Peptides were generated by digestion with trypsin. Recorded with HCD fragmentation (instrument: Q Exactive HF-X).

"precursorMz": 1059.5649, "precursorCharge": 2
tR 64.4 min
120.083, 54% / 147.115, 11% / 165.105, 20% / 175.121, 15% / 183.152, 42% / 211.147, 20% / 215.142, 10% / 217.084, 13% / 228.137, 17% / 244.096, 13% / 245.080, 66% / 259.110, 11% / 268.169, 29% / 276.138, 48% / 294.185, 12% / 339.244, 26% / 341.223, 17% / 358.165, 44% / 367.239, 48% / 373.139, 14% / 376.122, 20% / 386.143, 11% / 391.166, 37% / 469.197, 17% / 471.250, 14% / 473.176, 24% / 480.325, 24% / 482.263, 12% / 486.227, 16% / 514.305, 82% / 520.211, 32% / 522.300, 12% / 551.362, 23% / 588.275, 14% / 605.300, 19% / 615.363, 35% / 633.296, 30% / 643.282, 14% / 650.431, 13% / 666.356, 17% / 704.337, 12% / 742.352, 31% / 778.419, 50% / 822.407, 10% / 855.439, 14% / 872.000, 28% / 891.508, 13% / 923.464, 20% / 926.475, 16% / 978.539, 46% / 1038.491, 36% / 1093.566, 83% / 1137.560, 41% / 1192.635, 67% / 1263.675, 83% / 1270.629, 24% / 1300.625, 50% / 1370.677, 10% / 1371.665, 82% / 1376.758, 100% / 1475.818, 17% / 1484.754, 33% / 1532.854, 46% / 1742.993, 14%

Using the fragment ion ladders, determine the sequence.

Precursor at m/z 1059.5649 and 2+, hence neutral mass 2117.115 Da.

y series, read from the C-terminus, starting from water plus a proton (19.018):
y1 175.121: +156.103 = R
y 514.305: +339.184 = a stretch that the mass alone does not identify
y 778.419: +264.114 = a gap that could be T + Y
y 891.508: +113.089 = L/I
y 978.539: +87.031 = S
y 1093.566: +115.027 = D
y 1192.635: +99.069 = V
y 1263.675: +71.040 = A
y 1376.758: +113.083 = L/I
y 1475.818: +99.060 = V
y 1532.854: +57.036 = G
y 1742.993: +210.139 = a gap that could be L/I + P
Gap between the last y ion and the whole peptide (MH+): 375.13 = a stretch that the mass alone does not identify

In the b series, reading runs from the N-terminus and begins at a proton (1.007):
b2 245.080: +244.073 = a gap that could be D + E, or M(+15.99) + P
b3 376.122: +131.042 = M
b4 473.176: +97.054 = P
b6 643.282: +170.106 = a gap that could be A + V, or G + L/I
b7 742.352: +99.070 = V
b8 855.439: +113.087 = L/I
b9 926.475: +71.036 = A

b 473.176 plus y 1532.854 differs from the neutral mass plus two protons by 113.10 = L/I

The steps fix (244.073 Da)MPLGVLAVDSL(264.114 Da)(339.184 Da)R, where a mass stands for residues that they leave open. L is written for L/I.

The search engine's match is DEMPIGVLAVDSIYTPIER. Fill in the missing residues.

Gap 244.073 -> DE (244.070)
Gap 264.114 -> YT (264.111)
Gap 339.184 -> PIE (339.179)
Calculated mass 2117.071 Da; observed 2117.115 Da.

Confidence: 0.90
Fragment matches: 175.121 is y1 | 183.152 is int(PI-CO) | 211.147 is int(PI) | 217.084 is a2 | 245.080 is b2 | 268.169 is int(PIG) | 341.223 is int(GVLA) | 367.239 is int(PIGV) | 376.122 is b3 | 473.176 is b4 | 480.325 is int(PIGVL) | 514.305 is y4 | 551.362 is int(PIGVLA) | 643.282 is b6 | 742.352 is b7 | 778.419 is y6 | 855.439 is b8 | 872.000 is y16++ | 891.508 is y7 | 926.475 is b9 | 978.539 is y8 | 1093.566 is y9 | 1192.635 is y10 | 1263.675 is y11 | 1376.758 is y12 | 1475.818 is y13 | 1532.854 is y14 | 1742.993 is y16